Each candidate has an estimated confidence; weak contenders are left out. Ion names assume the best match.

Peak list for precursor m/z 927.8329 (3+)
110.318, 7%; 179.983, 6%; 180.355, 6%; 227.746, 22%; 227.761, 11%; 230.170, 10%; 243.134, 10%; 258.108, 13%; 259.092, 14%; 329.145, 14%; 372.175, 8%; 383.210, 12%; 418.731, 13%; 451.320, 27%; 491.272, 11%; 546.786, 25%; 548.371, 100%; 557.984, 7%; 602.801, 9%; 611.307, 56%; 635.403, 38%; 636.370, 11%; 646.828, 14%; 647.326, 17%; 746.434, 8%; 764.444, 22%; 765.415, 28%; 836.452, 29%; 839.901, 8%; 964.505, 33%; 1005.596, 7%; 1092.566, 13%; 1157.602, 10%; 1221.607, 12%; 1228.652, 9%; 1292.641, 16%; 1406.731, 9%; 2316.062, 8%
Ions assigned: 451.32 y1, 548.37 y2, 635.40 y3, 764.44 y4, 1005.60 y6, 636.37 b3, 765.42 b4, 836.45 b5, 964.51 b6, 1092.57 b7, 1221.61 b8, 1292.64 b9, 746.43 y4-H2O, 1157.60 b8-CH4SO, 1228.65 b9-CH4SO, 243.13 internal LE, 258.11 internal QE, 259.09 internal EE, 329.15 internal EAQ, 372.18 internal LEE
Proposed peptide: [TMTpro]-AM[Oxidation]LEAQQEALEELQLESPK[TMTpro] (very high, 99%)
Precursor mass error: +0.2 ppm
Matched intensity: 63%
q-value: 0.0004
From protein: Large ribosomal subunit protein mL40 (MRPL40, Q9NQ50)
Species: Homo sapiens
Measured neutral mass: 2780.477 Da

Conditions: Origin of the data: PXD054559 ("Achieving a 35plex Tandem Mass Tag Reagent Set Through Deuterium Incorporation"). Origin (species): Homo sapiens. Recorded for this sample: material: cells. The digestion used trypsin. MS2 fragmentation method: HCD.